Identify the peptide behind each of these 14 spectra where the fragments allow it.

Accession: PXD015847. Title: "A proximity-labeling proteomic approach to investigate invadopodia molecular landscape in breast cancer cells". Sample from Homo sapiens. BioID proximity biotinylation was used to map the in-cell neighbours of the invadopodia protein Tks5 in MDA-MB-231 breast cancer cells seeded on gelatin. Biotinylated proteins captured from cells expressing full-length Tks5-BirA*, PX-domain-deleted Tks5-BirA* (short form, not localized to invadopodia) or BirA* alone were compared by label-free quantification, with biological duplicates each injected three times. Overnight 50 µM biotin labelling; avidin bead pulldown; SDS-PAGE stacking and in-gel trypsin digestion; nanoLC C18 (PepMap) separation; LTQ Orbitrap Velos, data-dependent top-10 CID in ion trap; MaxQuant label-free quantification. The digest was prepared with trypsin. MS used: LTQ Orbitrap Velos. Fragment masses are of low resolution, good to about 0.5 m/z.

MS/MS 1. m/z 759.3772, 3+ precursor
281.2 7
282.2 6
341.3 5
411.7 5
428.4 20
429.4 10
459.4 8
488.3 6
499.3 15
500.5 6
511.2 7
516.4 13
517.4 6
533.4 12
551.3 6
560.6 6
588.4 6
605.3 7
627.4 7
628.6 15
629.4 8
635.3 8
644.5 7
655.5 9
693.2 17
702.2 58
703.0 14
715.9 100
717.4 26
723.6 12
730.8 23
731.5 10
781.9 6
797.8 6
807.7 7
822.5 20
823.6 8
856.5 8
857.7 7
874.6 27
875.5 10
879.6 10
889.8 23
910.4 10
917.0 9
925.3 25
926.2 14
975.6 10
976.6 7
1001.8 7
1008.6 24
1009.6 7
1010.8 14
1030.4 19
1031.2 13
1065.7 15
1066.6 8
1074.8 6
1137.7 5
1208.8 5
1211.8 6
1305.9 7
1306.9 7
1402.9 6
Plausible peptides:
  [Carbamidomethyl]-KASGDKETPPAEGEGHEAPIAK | 40%
  KASGD[Carbamidomethyl]KETPPAEGEGHEAPIAK | 10%
  K[Carbamidomethyl]ASGDKETPPAEGEGHEAPIAK | 10%
  KASGDK[Carbamidomethyl]ETPPAEGEGHEAPIAK | 5%
  another sequence or form | 35%
Too few site-determining ions to place the modification firmly.
Precursor neutral mass: 2275.110 Da
Peak identities for the first candidate:
  428.4 y(4)
  488.3 a(5)
  499.3 b(5)-NH3 or y(5)
  516.4 b(5)
  627.4 b(6)-NH3
  628.6 y(6)
  635.3 b(12)^2
  693.2 y(14)-H2O^2
  702.2 y(14)^2
  822.5 y(8)
  823.6 y(8) isotope
  856.5 b(8)-H2O
  874.6 b(8)
  875.5 b(8) isotope
  889.8 b(17)^2
  925.3 b(18)^2
  1008.6 y(10)
  1009.6 y(10) isotope
  1010.8 y(20)^2
  1030.4 b(20)^2
  1065.7 b(21)^2
  1137.7 y(11)
  1208.8 y(12)
  1402.9 y(14)

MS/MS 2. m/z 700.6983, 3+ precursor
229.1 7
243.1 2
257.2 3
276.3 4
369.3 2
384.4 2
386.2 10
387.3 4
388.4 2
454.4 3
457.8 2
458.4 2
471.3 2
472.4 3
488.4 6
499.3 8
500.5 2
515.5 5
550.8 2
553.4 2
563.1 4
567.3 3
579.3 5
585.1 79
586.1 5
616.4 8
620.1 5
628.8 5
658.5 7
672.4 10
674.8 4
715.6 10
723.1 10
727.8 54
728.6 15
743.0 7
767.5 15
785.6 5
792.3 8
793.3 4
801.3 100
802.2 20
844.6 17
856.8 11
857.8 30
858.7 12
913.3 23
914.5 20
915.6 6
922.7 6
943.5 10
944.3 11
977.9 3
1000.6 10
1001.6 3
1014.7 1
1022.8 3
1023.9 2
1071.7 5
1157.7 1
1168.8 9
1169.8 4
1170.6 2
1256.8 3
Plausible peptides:
  [Delta:H(2)C(2)]-VQDSEISFPAGVEVQVLEK | 75%
  another sequence or form | 25%
Precursor neutral mass: 2099.073 Da
Peak identities:
  276.3 y(2)
  369.3 b(3)
  472.4 y(8)^2
  488.4 y(4)
  515.5 b(9)^2
  550.8 b(10)^2
  567.3 b(5)-H2O
  579.3 b(11)^2
  585.1 y(11)^2
  616.4 y(5)
  628.8 b(12)^2
  658.5 y(12)^2
  715.6 y(6)
  743.0 b(14)^2
  767.5 b(7)-H2O
  785.6 b(7)
  844.6 y(7)
  856.8 b(16)^2
  857.8 y(16)-H2O^2
  913.3 b(17)^2
  943.5 y(8)
  1000.6 y(9)
  1001.6 y(9) isotope
  1071.7 y(10)
  1157.7 b(11)
  1168.8 y(11)
  1169.8 y(11) isotope
  1256.8 b(12)

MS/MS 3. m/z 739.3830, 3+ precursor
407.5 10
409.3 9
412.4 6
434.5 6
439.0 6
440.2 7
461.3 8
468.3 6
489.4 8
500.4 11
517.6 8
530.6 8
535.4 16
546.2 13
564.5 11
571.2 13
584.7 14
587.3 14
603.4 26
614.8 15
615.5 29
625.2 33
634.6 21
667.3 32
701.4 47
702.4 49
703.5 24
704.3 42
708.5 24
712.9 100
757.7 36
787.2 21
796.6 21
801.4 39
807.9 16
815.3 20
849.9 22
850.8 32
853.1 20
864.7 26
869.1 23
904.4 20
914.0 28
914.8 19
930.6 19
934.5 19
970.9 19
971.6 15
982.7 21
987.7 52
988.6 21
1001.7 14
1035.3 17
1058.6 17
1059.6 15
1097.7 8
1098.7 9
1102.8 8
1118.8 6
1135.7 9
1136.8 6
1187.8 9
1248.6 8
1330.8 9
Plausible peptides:
  KQENSELSLQ[Deamidated]AGEVVDVIEK | 65%
  KQEN[Deamidated]SELSLQAGEVVDVIEK | 10%
  KQ[Deamidated]ENSELSLQAGEVVDVIEK | 10%
  another sequence or form | 15%
Too few site-determining ions to place the modification firmly.
Precursor neutral mass: 2215.127 Da
Peak identities for the first candidate:
  500.4 b(4)
  587.3 b(5)
  603.4 y(5)
  615.5 b(11)^2
  702.4 y(6)
  703.5 y(6) isotope
  708.5 b(13)^2
  757.7 b(14)^2
  801.4 y(7)
  807.9 b(15)^2
  930.6 y(8)
  970.9 b(18)^2
  987.7 y(9)
  988.6 y(9) isotope
  1058.6 y(10)
  1187.8 y(11)

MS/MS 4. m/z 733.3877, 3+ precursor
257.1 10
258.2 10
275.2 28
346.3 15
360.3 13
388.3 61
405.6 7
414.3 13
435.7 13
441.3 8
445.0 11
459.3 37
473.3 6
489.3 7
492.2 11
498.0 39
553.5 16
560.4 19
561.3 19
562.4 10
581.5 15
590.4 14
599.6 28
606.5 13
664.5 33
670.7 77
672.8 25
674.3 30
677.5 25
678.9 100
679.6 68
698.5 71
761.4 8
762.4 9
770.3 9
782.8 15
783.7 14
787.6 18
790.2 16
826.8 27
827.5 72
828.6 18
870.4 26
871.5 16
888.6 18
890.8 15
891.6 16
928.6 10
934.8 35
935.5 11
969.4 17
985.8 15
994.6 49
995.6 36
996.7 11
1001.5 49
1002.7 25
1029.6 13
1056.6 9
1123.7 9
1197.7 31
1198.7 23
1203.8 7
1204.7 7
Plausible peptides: no reliable match
Precursor neutral mass: 2197.141 Da

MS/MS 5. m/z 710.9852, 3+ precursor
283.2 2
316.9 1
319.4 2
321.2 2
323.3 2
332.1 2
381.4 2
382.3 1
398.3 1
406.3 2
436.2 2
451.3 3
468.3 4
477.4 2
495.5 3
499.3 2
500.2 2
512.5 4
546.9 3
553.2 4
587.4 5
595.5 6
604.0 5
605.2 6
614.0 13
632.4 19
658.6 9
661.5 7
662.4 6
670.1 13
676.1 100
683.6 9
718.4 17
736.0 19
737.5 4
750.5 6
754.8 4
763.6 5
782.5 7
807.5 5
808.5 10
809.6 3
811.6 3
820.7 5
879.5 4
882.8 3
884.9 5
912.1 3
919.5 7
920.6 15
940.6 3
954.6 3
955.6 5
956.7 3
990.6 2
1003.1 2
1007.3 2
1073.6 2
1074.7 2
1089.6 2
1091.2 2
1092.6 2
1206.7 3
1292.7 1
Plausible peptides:
  [Carbamidomethyl]-SEDSELPPQTASEAPSEGSR | 40%
  SEDSE[Carbamidomethyl]LPPQTASEAPSEGSR | 25%
  SE[Carbamidomethyl]DSELPPQTASEAPSEGSR | 5%
  SED[Carbamidomethyl]SELPPQTASEAPSEGSR | 5%
  another sequence or form | 25%
Too few site-determining ions to place the modification firmly.
Precursor neutral mass: 2129.934 Da
Peak identities for the first candidate:
  319.4 y(3)
  587.4 b(5)-H2O
  605.2 b(5)
  632.4 y(6)
  658.6 y(13)^2
  718.4 b(6)
  750.5 b(14)^2
  919.5 y(9)
  920.6 y(18)-H2O^2
  990.6 y(10)

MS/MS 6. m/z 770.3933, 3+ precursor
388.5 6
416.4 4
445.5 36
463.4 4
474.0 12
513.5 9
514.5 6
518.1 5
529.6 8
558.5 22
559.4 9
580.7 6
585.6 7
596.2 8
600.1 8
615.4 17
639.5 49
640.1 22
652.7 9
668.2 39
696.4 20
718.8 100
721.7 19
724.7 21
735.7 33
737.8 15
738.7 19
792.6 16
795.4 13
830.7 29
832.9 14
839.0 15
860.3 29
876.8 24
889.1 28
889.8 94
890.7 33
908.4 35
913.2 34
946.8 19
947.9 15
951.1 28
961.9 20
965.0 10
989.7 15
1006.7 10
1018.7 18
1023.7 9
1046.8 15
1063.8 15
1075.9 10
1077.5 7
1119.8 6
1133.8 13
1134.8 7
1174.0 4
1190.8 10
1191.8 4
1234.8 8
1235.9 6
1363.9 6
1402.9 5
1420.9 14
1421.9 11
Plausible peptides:
  SLSQSFENLLDE[Carbamidomethyl]PAYGLIQK | 45%
  SLSQSFENLLD[Carbamidomethyl]EPAYGLIQK | 25%
  another sequence or form | 30%
Too few site-determining ions to place the modification firmly.
Precursor neutral mass: 2308.158 Da
Peak identities for the first candidate:
  388.5 y(3)
  416.4 b(4)
  445.5 y(8)^2
  558.5 y(5)
  559.4 y(5) isotope
  596.2 y(10)^2
  652.7 y(11)^2
  721.7 y(6)
  792.6 y(7)
  795.4 b(14)^2
  830.7 y(14)^2
  876.8 b(15)^2
  889.8 y(8)
  890.7 y(8) isotope
  961.9 b(17)^2
  989.7 b(9)-NH3
  1006.7 b(9)
  1075.9 y(9)
  1119.8 b(10)
  1190.8 y(10)
  1191.8 y(10) isotope
  1234.8 b(11)
  1235.9 b(11) isotope
  1402.9 b(12)-H2O
  1420.9 b(12)
  1421.9 b(12) isotope

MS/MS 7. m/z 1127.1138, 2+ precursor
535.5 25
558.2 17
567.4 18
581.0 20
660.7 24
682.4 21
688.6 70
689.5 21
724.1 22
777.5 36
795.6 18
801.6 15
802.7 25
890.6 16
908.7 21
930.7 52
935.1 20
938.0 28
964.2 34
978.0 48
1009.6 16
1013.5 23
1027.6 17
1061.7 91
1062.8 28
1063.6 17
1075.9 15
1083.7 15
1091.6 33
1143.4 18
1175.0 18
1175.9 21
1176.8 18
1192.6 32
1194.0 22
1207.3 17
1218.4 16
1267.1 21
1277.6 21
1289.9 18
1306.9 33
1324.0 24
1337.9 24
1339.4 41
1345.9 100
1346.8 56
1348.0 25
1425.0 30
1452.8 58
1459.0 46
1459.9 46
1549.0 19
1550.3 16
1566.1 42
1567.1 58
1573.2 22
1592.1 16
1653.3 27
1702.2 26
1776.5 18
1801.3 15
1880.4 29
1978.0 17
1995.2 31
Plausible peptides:
  NLAGPVEIIGN[Deamidated]IMEISNLLNK | 30%
  N[Deamidated]LAGPVEIIGNIMEISNLLNK | 25%
  another sequence or form | 45%
Too few site-determining ions to place the modification firmly.
Precursor neutral mass: 2252.213 Da
Peak identities for the first candidate:
  535.5 b(6)-NH3
  688.6 y(6)
  689.5 y(6) isotope
  777.5 b(8)-NH3
  801.6 y(7)
  890.6 b(9)-NH3
  930.7 y(8)
  978.0 y(18)^2
  1061.7 y(9)
  1175.0 y(10) or b(12)-H2O
  1175.9 b(12)-NH3
  1176.8 b(12)-NH3 isotope
  1192.6 b(12)
  1289.9 y(11)
  1324.0 b(13)
  1346.8 y(12)
  1452.8 b(14)
  1459.9 y(13)
  1549.0 b(15)-NH3
  1566.1 b(15)
  1573.2 y(14)
  1702.2 y(15)
  1801.3 y(16)

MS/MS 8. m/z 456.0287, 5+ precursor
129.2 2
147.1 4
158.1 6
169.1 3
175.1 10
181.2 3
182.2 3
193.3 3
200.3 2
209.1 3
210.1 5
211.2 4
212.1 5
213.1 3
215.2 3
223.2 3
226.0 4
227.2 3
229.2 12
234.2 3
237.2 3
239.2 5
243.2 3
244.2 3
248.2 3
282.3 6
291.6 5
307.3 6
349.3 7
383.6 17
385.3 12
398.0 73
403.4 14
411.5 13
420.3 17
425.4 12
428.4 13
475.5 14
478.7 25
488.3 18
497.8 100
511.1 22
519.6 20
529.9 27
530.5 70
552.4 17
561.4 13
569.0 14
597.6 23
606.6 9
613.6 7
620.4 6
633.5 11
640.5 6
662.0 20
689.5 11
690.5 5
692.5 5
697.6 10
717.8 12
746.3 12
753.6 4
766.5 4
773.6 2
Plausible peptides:
  ASGDKETPPAEGEGHEAPIAK[Carbamidomethyl]K | 35%
  [Carbamidomethyl]-ASGDKETPPAEGEGHEAPIAKK | 5%
  ASGDKE[Carbamidomethyl]TPPAEGEGHEAPIAKK | 5%
  ASGDKETPPAEGE[Carbamidomethyl]GHEAPIAKK | 5%
  another sequence or form | 50%
Too few site-determining ions to place the modification firmly.
Precursor neutral mass: 2275.107 Da
Peak identities for the first candidate:
  147.1 y(1)
  403.4 y(3)
  497.8 y(14)^3
  569.0 y(10)^2
  597.6 y(11)^2
  613.6 y(5)
  662.0 y(12)^2
  697.6 y(13)^2
  746.3 y(14)^2

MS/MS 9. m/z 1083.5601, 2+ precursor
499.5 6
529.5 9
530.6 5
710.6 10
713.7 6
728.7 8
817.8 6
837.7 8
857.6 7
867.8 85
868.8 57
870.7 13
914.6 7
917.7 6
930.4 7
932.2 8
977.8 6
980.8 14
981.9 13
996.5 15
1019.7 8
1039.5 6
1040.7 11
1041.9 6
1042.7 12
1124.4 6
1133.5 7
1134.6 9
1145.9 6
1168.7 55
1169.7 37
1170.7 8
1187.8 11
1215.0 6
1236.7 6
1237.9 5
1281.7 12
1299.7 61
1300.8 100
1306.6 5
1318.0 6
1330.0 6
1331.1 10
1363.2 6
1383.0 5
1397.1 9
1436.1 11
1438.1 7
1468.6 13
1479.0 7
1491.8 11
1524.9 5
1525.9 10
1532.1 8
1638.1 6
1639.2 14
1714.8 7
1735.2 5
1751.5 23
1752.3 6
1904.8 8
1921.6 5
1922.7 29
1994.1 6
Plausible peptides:
  [Acetyl]-ELFEEFDSFLPGAIIGIAR | 85%
  another sequence or form | 15%
Modified residues: acetylation on the N-terminus | Chemical formula: C102H152N22O30 | Calculated mass: 2165.1045 Da | Mass error: +0.5 ppm | Bond coverage: 10 of 18 | Precursor neutral mass: 2165.106 Da
Peak identities:
  529.5 y(5)
  713.7 y(7)
  837.7 b(6)
  867.8 y(9)
  868.8 y(9) isotope
  980.8 y(10)
  1039.5 b(8)
  1168.7 b(9)-H2O
  1169.7 b(9)-H2O isotope
  1215.0 y(12)
  1281.7 b(10)-H2O
  1299.7 b(10)
  1330.0 y(13)
  1397.1 b(11)
  1524.9 b(13)
  1638.1 b(14)
  1735.2 y(16)

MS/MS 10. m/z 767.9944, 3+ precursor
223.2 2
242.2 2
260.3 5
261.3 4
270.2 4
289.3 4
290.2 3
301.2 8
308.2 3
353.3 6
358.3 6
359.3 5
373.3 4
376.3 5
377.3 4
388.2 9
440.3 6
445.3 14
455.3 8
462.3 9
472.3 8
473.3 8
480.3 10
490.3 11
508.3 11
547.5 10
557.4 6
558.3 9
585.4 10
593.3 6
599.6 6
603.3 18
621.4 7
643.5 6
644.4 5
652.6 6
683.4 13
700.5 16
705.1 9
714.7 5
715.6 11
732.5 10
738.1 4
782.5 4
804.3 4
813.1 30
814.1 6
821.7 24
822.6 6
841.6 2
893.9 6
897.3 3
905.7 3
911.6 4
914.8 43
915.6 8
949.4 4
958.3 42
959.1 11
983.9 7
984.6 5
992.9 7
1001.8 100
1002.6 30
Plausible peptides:
  [Carbamidomethyl]-DQSSWQNSDASQEVGGHQER | 20%
  D[Carbamidomethyl]QSSWQNSDASQEVGGHQER | 15%
  another sequence or form | 65%
Too few site-determining ions to place the modification firmly.
Precursor neutral mass: 2300.961 Da
Peak identities for the first candidate:
  301.2 b(2)
  388.2 b(3)
  599.6 y(11)^2
  683.4 y(6)
  700.5 y(13)^2
  782.5 y(7)
  821.7 y(15)^2
  911.6 y(8)
  914.8 y(16)^2
  958.3 y(17)^2
  1001.8 y(18)^2

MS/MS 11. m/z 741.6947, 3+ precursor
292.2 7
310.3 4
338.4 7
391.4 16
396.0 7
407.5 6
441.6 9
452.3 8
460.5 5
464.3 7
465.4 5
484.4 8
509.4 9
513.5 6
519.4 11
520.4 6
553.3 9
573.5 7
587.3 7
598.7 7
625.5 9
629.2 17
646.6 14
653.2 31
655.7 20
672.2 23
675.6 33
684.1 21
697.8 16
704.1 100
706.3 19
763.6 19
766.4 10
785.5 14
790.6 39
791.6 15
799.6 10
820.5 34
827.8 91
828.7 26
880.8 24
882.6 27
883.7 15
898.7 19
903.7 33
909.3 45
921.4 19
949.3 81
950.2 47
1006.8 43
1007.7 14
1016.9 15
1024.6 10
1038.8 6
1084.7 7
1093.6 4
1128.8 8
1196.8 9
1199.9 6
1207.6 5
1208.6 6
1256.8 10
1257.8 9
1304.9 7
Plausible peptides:
  NPNGWWYC[Carbamidomethyl]Q[Deamidated]ILDGVKPFK | 50%
  NPN[Deamidated]GWWYC[Carbamidomethyl]QILDGVKPFK | 45%
Too few site-determining ions to place the modification firmly.
Precursor neutral mass: 2222.062 Da
Peak identities for the first candidate:
  338.4 y(6)^2
  391.4 y(3)
  396.0 y(7)^2
  452.3 y(8)^2
  519.4 y(4)
  573.5 y(10)^2
  653.2 y(11)^2
  675.6 y(6)
  704.1 y(17)^3
  790.6 y(7)
  791.6 y(7) isotope
  827.8 y(13)^2
  903.7 y(8)
  921.4 y(14)^2
  949.3 y(15)^2
  1006.8 y(16)^2
  1016.9 y(9)
  1128.8 y(10)-NH3
  1207.6 b(9)

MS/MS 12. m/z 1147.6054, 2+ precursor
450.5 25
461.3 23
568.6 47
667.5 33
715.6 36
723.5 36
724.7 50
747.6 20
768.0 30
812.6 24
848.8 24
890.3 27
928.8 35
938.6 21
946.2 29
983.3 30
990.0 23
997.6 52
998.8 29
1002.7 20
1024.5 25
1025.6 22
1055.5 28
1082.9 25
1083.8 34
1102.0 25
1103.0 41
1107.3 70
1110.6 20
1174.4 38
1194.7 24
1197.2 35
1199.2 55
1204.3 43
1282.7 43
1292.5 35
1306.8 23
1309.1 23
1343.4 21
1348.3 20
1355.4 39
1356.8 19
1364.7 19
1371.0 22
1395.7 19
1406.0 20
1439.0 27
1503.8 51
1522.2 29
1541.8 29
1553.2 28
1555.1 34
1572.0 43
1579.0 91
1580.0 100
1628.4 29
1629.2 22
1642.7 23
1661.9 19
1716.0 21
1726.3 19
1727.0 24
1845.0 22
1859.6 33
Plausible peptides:
  [Carbamyl]-LGELLFPSSLAGETLGSFSGLR | 40%
  another sequence or form | 60%
Precursor neutral mass: 2293.196 Da
Peak identities:
  723.5 y(7)
  1082.9 b(10)-H2O
  1194.7 y(12)
  1572.0 b(15)
  1579.0 y(16)
  1580.0 y(16) isotope
  1716.0 b(17)
  1726.3 y(17)
  1845.0 b(18)-H2O

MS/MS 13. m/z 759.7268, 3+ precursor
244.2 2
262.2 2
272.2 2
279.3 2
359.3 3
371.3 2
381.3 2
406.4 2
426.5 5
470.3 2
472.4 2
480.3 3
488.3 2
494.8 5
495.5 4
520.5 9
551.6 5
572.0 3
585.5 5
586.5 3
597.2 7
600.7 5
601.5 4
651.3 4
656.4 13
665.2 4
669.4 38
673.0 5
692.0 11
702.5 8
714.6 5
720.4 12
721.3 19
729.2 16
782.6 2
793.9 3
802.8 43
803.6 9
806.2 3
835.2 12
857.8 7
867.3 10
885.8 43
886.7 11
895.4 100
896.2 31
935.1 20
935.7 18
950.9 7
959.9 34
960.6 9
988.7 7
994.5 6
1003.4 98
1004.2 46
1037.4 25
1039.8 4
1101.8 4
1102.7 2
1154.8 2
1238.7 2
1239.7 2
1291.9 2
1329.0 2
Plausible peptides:
  DGVSEGQFQ[Deamidated]QVLHHELLAIR | 45%
  DGVSEGQFQQ[Deamidated]VLHHELLAIR | 40%
  DGVSEGQ[Deamidated]FQQVLHHELLAIR | 10%
Too few site-determining ions to place the modification firmly.
Precursor neutral mass: 2276.159 Da
Peak identities for the first candidate:
  272.2 b(3)
  426.5 y(7)^2
  472.4 y(4)
  494.8 y(8)^2
  551.6 y(9)^2
  585.5 y(5)
  600.7 y(10)^2
  665.2 y(11)^2
  669.4 y(17)^3
  702.5 y(18)^3
  714.6 y(6)
  720.4 y(12)-H2O^2
  721.3 y(19)^3 or y(12)-NH3^2
  729.2 y(12)^2
  802.8 y(13)^2
  867.3 y(14)^2
  895.4 y(15)^2
  959.9 y(16)^2 or b(17)^2
  988.7 y(8)
  994.5 y(17)-H2O^2
  1003.4 y(17)^2
  1101.8 y(9)
  1102.7 y(9) isotope

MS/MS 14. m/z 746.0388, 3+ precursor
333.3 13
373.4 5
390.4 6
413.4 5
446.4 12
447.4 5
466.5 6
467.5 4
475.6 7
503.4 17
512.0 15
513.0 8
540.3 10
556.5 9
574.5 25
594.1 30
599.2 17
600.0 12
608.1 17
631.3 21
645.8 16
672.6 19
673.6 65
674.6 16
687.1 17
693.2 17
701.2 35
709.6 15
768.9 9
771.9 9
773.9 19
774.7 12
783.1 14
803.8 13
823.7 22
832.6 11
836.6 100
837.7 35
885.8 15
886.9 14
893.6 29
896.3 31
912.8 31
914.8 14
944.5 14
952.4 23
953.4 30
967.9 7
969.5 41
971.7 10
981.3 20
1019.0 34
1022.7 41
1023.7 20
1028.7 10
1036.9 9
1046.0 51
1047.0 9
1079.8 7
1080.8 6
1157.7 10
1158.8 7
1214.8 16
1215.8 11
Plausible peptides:
  AEVID[Carbamidomethyl]KNSGGWWYVQIGEK | 45%
  AEVIDK[Carbamidomethyl]NSGGWWYVQIGEK | 25%
  another sequence or form | 30%
Too few site-determining ions to place the modification firmly.
Precursor neutral mass: 2235.095 Da
Peak identities for the first candidate:
  333.3 y(3)
  413.4 b(4)
  446.4 y(4)
  447.4 y(4) isotope
  512.0 y(8)^2
  556.5 y(5)-H2O
  574.5 y(5)
  608.1 b(11)^2
  673.6 y(6)
  674.6 y(6) isotope
  701.2 b(12)^2
  836.6 y(7)
  837.7 y(7) isotope
  896.3 b(15)^2
  912.8 y(15)^2
  914.8 b(8)
  969.5 y(16)^2
  971.7 b(9)
  981.3 b(17)^2
  1019.0 y(17)^2
  1022.7 y(8)
  1023.7 y(8) isotope
  1028.7 b(10)
  1046.0 b(18)^2
  1214.8 b(11)
  1215.8 b(11) isotope